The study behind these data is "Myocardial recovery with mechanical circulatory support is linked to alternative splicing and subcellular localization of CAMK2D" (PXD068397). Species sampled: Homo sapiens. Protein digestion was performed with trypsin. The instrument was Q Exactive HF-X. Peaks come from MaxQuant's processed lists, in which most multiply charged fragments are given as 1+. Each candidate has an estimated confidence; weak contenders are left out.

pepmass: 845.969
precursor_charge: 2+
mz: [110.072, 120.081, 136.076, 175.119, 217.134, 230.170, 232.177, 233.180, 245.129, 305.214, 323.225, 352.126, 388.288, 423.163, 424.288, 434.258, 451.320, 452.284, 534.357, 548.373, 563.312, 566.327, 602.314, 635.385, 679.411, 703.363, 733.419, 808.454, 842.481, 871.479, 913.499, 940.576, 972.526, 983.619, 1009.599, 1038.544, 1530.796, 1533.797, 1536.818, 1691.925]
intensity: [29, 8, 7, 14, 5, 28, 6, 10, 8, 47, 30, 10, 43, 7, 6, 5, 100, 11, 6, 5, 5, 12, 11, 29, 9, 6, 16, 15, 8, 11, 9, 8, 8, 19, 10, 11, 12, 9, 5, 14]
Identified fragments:
mz,ion
451.320,y1 +K(+304.21)
563.312,y6++
452.284,b1 +(+304.21)-F
566.327,b2 +N
679.411,b3 +L
808.454,b4 +E
1038.544,b6 +TE
635.385,y2-H2O
424.288,a1
120.081,immonium F
305.214,cleaved tag
What it could be:
#1 (+304.21)-FNLETEW(+15.99)K(+304.21) | strong, 90%
Elemental formula: C66[13C]14H121N13[15N]4O22; Monoisotopic mass: 1689.9223 Da; Share of listed intensity explained: 41%; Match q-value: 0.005; Organism: Homo sapiens; Neutral mass: 1689.923 Da; Order not shown by the fragments: T5-E6